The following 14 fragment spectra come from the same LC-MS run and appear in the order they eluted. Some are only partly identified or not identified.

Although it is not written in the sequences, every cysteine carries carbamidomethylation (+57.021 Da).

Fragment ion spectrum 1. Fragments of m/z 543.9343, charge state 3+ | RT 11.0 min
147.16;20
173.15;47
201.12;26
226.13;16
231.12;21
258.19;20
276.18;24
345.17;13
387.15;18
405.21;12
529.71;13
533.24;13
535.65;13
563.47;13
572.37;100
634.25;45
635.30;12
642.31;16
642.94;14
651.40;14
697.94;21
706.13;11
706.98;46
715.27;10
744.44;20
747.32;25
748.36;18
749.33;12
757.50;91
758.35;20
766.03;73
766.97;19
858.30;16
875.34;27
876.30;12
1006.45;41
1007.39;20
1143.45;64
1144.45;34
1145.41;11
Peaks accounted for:
147.16	y1
276.18	y2
405.21	y3
533.24	y4
634.25	y5
747.32	y6
875.34	y7
1006.45	y8
1143.45	y9
572.37	y9(2+)
715.27	y11(2+)
766.03	y12(2+)
201.12	b2
387.15	y3-18
563.47	y9-18(2+)
173.15	a2
258.19	y2-18 or y4-18(2+)
642.31	y10-17(2+) or y10-18(2+)
635.30	y5 M+1
876.30	y7 M+1
1007.39	y8 M+1
1144.45	y9 M+1
Putative peptide: VTER[Deamidated]HMQITQEEK
Reliability: 0.90
Modified residues: citrullination on R4; Calculated monoisotopic mass: 1628.7828 Da; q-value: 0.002; Species: Homo sapiens; Residues the ladder does not order: E3-R4

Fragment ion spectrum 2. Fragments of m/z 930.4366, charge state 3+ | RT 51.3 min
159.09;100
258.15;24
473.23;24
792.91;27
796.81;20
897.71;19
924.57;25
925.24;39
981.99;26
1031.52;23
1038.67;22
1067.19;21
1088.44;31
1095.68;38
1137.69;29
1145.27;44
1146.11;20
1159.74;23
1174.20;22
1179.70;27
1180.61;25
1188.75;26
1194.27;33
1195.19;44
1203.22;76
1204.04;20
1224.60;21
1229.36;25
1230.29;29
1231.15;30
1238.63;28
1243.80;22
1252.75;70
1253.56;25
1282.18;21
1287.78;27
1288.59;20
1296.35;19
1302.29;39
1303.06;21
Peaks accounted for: nothing assigned
Putative peptide: none found

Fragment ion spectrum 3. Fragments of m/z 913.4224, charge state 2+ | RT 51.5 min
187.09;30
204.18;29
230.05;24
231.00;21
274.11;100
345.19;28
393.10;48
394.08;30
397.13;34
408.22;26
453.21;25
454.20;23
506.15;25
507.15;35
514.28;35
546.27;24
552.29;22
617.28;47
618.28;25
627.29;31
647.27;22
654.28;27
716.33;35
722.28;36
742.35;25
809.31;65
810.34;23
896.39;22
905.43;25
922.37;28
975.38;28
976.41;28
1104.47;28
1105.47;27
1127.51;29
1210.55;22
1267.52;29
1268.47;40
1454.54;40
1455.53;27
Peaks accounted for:
204.18	y2
546.27	y5
617.28	y6
716.33	y7
408.22	y8(2+)
975.38	y9
1104.47	y10
1267.52	y11
274.11	b3
722.28	b7
187.09	y2-17
345.19	a4
618.28	y6 M+1
Putative peptide: SADVGEYECVVANEVGK
Reliability: 0.99
Modified residues: only the fixed ones; Calculated monoisotopic mass: 1824.8200 Da; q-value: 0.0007; Species: Homo sapiens; Specificity: one end was not made by the enzyme; Residues the ladder does not order: S1-D3, V4-E6, N13-V15, G16-K17

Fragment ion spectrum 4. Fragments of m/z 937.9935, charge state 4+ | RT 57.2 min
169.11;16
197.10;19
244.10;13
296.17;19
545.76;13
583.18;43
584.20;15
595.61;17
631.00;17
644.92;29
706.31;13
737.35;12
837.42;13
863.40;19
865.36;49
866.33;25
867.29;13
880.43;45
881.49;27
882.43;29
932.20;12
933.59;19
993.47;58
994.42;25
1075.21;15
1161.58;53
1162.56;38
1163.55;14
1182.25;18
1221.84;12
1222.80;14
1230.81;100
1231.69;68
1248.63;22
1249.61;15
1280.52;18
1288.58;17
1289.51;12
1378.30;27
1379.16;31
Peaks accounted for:
244.10	y2
880.43	y9
993.47	y10
1161.58	y12
1248.63	y13
1182.25	y23(2+)
1230.81	y24(2+)
1280.52	y25(2+)
1378.30	y27(2+)
583.18	b5
737.35	b7
882.43	b16(2+)
932.20	b17(2+)
1379.16	b26(2+)
863.40	y9-17 or b24(3+)
1075.21	y21(2+) or b31(3+)
933.59	parent-18(4+)
584.20	b5 M+1
881.49	y9 M+1
1162.56	y12 M+1
1249.61	y13 M+1
Putative peptide: RPEAEPGQ[Deamidated]KPVVPTLYVTEAEAHSPALPGLSGPQPK
Reliability: 0.50
Alternatives: RPEAEPGQKPVVPTLYVTEAEAHSPALPGLSGPQ[Deamidated]PK (confidence 0.15); RPEAEPGQKPVVPTLYVTEAEAHSPALPGLSGPQPK isolated at M+1 (confidence 0.10); something else (confidence 0.25)

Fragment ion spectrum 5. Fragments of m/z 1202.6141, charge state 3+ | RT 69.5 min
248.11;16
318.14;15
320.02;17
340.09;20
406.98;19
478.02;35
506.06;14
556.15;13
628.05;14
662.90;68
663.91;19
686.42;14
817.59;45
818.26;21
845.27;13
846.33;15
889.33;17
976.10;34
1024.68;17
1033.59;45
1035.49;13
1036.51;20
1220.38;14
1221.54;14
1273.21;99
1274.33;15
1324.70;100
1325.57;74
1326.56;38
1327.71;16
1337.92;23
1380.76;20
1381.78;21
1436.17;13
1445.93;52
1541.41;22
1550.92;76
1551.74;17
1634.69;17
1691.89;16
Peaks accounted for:
248.11	y2
1324.70	y12
662.90	y12(2+)
817.59	y15(2+)
846.33	y16(2+)
976.10	y18(2+)
1033.59	y19(2+)
1273.21	y24(2+)
1337.92	y25(2+)
1445.93	y27(2+)
1550.92	y29(2+)
320.02	b3
506.06	b5
845.27	b8
1035.49	b20(2+)
1024.68	y19-18(2+)
1325.57	y12 M+1
Putative peptide: YGVGEPLESEPVLAVN[Deamidated]PYGPPDPPKNPEVTTITK
Reliability: 0.25
Alternatives: YGVGEPLESEPVLAVNPYGPPDPPKN[Deamidated]PEVTTITK (confidence 0.25); something else (confidence 0.50)

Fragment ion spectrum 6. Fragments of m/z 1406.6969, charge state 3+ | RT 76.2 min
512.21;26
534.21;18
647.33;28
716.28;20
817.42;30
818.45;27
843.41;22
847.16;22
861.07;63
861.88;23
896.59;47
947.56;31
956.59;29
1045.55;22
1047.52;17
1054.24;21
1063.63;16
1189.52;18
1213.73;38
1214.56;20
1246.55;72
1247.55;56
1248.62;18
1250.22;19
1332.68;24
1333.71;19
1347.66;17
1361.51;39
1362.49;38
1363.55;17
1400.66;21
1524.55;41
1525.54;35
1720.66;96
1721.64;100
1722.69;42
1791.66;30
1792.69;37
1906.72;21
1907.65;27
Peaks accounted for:
512.21	y4
716.28	y6
817.42	y7
1045.55	y9
1189.52	y11
1246.55	y12
1361.51	y13
1524.55	y14
1720.66	y16
861.07	y16(2+)
1791.66	y17
896.59	y17(2+)
1906.72	y18
647.33	b7
843.41	b9
956.59	b10
1332.68	b13
847.16	b17(2+)
1213.73	b23(2+)
1347.66	b26(2+)
1054.24	b21-18(2+)
1400.66	parent-18(3+)
1247.55	y12 M+1
1333.71	b13 M+1
1362.49	y13 M+1
1525.54	y14 M+1
1721.64	y16 M+1
1792.69	y17 M+1
1907.65	y18 M+1
Putative peptide: IPGPPGKPVIYNVTSDGMSLTWDAPVYDGGSEVTGFHVEK isolated at M+1
Reliability: 0.80
Alternatives: something else (confidence 0.20)

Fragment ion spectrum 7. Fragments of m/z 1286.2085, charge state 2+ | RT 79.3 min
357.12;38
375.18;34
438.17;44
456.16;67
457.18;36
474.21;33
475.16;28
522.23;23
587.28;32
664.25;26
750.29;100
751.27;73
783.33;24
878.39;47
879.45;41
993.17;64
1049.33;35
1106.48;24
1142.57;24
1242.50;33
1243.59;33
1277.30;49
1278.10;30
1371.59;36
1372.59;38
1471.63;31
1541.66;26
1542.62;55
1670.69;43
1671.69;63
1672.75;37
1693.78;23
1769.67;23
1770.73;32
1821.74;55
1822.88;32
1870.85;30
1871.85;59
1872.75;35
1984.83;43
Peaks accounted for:
375.18	y3
522.23	y4
750.29	y6
878.39	y7
1106.48	y9
1243.59	y10
1372.59	y11
1471.63	y12
1542.62	y13
1671.69	y14
1770.73	y15
1871.85	y16
1984.83	y17
993.17	y17(2+)
1049.33	y18(2+)
1142.57	y20(2+)
1242.50	y22(2+)
474.21	b5
587.28	b6
1693.78	b16
357.12	b4-18
456.16	b5-18
783.33	b8-18
1277.30	parent-18(2+)
1672.75	y14 M+1
1872.75	y16 M+1
Putative peptide: SSISVILTVEAVEHQ[Deamidated]VKPMFVEK
Reliability: 0.90
Modified residues: deamidation on Q15; Calculated monoisotopic mass: 2570.3666 Da; Species: Homo sapiens; Residues the ladder does not order: S2-I3, S4-V5, Q15-V16, P18-M19, V21-K23

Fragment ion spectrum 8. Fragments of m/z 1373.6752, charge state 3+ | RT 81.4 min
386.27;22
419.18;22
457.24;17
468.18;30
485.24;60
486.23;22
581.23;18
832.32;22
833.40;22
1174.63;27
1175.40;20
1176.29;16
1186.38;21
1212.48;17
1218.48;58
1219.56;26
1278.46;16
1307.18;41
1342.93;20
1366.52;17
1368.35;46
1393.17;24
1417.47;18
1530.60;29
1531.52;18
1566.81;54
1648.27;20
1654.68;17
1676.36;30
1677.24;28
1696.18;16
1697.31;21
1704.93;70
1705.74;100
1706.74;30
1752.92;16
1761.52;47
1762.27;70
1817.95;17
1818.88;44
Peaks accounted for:
419.18	y3
832.32	y7
1417.47	y12
1186.38	y21(2+)
1278.46	y23(2+)
1393.17	y26(2+)
1648.27	y31(2+)
1676.36	y32(2+)
1704.93	y33(2+)
1761.52	y34(2+)
1174.63	y34(3+)
1817.95	y35(2+)
1212.48	y35(3+)
386.27	b4
485.24	b5
1530.60	b31(2+)
468.18	b5-17
581.23	b6-17
457.24	a5
1307.18	y24(2+) or y38(3+)
1342.93	y25(2+) or b28-18(2+)
1696.18	y33-18(2+) or y33-17(2+)
486.23	b5 M+1
Putative peptide: SLANVILGGYGTTSTAGGKPMEISGTHTEIN[Deamidated]LDNAIDMIR
Reliability: 0.35
Alternatives: SLANVILGGYGTTSTAGGKPMEISGTHTEINLDN[Deamidated]AIDMIR (confidence 0.35); something else (confidence 0.30)

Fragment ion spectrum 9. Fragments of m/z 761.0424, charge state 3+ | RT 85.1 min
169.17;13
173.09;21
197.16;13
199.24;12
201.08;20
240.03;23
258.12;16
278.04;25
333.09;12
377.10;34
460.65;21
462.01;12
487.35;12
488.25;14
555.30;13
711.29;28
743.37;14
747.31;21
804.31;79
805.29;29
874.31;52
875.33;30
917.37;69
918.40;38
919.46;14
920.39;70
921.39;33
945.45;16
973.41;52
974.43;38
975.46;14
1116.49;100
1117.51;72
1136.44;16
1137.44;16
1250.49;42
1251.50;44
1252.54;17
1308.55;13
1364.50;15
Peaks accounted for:
333.09	y3
462.01	y4
747.31	y7
804.31	y8
917.37	y9
1308.55	y12
711.29	b5
874.31	b6
973.41	b7
487.35	b7(2+)
1136.44	b8
1251.50	b9
1364.50	b10
945.45	a7
805.29	y8 M+1
875.33	b6 M+1
918.40	y9 M+1
974.43	b7 M+1
1252.54	b9 M+1
Putative peptide: RFFPYYVYN[Deamidated]IIGGLDEEGK
Reliability: 0.95
Modified residues: deamidation on N9; Calculated monoisotopic mass: 2280.1103 Da; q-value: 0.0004; Species: Homo sapiens; Residues the ladder does not order: R1-Y5, G13-D15, E17-K19

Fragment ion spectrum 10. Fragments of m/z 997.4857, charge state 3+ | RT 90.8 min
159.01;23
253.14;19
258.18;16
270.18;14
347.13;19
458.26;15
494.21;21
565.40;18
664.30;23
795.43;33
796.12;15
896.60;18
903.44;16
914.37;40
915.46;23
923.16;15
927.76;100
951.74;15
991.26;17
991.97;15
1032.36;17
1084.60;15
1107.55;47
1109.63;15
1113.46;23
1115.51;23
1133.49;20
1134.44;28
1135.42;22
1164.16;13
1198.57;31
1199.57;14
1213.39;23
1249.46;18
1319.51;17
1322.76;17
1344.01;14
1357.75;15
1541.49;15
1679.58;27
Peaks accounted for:
347.13	y3
494.21	y4
565.40	y5
664.30	y6
914.37	y8
1084.60	y10
1199.57	y11
270.18	b2
903.44	b7
1032.36	b8
1133.49	b9
1319.51	b10
896.60	b14(2+)
1107.55	b18(2+)
1164.16	b19(2+)
1213.39	b20(2+)
1249.46	b21(2+)
1322.76	b22(2+)
258.18	y2-18
253.14	b2-17
1115.51	b9-18
159.01	imm. W
915.46	y8 M+1
Putative peptide: LRPEEMFETWEDDLN[Deamidated]GIHIVAFAEK
Reliability: 0.70
Alternatives: LRPEEMFETWEDDLNGIHIVAFAEK isolated at M+1 (confidence 0.20)
Species: Homo sapiens

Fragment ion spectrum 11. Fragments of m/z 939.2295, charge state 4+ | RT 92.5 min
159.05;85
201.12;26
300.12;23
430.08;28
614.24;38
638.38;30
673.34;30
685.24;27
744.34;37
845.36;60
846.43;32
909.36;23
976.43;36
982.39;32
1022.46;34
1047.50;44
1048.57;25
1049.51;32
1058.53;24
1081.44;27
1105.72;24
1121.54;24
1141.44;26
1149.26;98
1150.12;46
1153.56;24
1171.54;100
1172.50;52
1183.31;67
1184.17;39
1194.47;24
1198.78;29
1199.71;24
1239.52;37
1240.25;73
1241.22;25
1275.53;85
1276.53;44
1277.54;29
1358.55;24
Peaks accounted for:
430.08	y4
673.34	y6
744.34	y7
845.36	y8
976.43	y9
1047.50	y10
1275.53	y12
638.38	y12(2+)
1049.51	y19(2+)
1105.72	y20(2+)
1149.26	y21(2+)
1198.78	y22(2+)
614.24	b6
1058.53	b10
1171.54	b11
1183.31	b21(2+)
1239.52	b22(2+)
300.12	y3-17
1153.56	b11-18
159.05	imm. W
846.43	y8 M+1
1048.57	y10 M+1
1172.50	b11 M+1
1276.53	y12 M+1
Putative peptide: LGSDIKLEDSLWVSLTDQHVQLPMAMTAENLAVK isolated at M+1
Reliability: 0.30
Alternatives: LGSDIKLEDSLWVSLTDQ[Deamidated]HVQLPMAMTAENLAVK (confidence 0.30); LGSDIKLEDSLWVSLTDQHVQ[Deamidated]LPMAMTAENLAVK (confidence 0.25); something else (confidence 0.15)
Species: Homo sapiens

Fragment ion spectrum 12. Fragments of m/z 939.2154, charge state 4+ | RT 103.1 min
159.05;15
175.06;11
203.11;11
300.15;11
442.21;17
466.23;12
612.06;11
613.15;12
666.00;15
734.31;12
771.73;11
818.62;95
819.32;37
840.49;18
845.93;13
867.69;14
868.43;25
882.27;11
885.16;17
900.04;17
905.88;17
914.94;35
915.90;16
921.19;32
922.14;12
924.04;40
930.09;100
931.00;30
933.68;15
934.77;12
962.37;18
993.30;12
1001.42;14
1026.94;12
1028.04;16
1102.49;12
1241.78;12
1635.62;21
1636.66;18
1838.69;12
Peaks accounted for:
175.06	y1
466.23	y3
962.37	y7
1635.62	y13
867.69	y14(2+)
933.68	y15(2+)
1026.94	y16(2+)
300.15	b3
613.15	b6
1001.42	b10
882.27	b9-18
159.05	imm. W
1636.66	y13 M+1
Putative peptide: LGELTVTDATPDSLSLSWMVPEGQFDHFLVQYR isolated at M+2
Reliability: 0.80
Alternatives: LGELTVTDATPDSLSLSWMVPEGQ[Deamidated]FDHFLVQYR isolated at M+1 (confidence 0.05); something else (confidence 0.15)
Species: Homo sapiens

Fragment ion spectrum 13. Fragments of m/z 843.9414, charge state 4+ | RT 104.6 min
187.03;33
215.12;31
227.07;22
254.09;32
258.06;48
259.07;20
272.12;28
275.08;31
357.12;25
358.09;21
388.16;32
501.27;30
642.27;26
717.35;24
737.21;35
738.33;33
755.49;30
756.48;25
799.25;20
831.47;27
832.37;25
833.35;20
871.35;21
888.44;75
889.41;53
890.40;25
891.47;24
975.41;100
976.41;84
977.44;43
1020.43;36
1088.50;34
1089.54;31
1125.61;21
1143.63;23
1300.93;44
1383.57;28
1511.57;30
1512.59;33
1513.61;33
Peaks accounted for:
275.08	y2
388.16	y3
501.27	y4
717.35	y6
831.47	y7
888.44	y8
975.41	y9
1088.50	y10
215.12	b2
272.12	b3
258.06	y2-17
871.35	y8-17
254.09	b3-18
642.27	b7-18
187.03	a2
357.12	a4
889.41	y8 M+1
Putative peptide: LTGLTSSIPEMILGHLFSQEELSGNSELIQK isolated at M+1
Reliability: 0.80
Alternatives: LTGLTSSIPEMILGHLFSQ[Deamidated]EELSGNSELIQK (confidence 0.05); LTGLTSSIPEMILGHLFSQEELSGN[Deamidated]SELIQK (confidence 0.05)
Species: Homo sapiens

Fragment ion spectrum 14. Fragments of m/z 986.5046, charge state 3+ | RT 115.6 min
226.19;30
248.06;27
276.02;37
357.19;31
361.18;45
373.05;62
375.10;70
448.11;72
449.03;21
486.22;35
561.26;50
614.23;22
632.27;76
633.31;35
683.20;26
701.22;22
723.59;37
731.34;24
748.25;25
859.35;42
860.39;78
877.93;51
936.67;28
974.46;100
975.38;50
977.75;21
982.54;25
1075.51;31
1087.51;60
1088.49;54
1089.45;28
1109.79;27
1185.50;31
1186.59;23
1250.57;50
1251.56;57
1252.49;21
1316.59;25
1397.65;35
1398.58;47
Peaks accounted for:
361.18	y2
448.11	y3
561.26	y4
632.27	y5
731.34	y6
859.35	y7
974.46	y8
1087.51	y9
1250.57	y10
1397.65	y11
276.02	b2
375.10	b3
860.39	b7
1075.51	b9
1316.59	b11
614.23	y5-18
248.06	a2
449.03	y3 M+1
633.31	y5 M+1
975.38	y8 M+1
Putative peptide: QFVPQFISQLQNEFYLDQVALSWR isolated at M+1
Reliability: 0.85
Alternatives: something else (confidence 0.15)
Modified residues: none; Calculated monoisotopic mass: 2955.4919 Da; Species: Homo sapiens; Residues the ladder does not order: Q1-F2, P4-I7, S8-Q9, L10-Q11, N12-E13, W23-R24

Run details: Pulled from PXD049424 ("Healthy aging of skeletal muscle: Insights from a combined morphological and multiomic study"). The sample was sourced from Homo sapiens. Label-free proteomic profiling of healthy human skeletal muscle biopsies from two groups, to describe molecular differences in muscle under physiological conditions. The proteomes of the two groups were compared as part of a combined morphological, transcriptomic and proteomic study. Recorded for this sample: material: skeletal muscle biopsy; clinical group: healthy (no neuromuscular disorder); extract: whole tissue protein lysate, tryptic digest. The peptides come from proteins digested with trypsin. Note that the data were acquired on Orbitrap Fusion Lumos with HCD fragmentation. Fragments were measured at unit resolution, so match them within 0.5 m/z.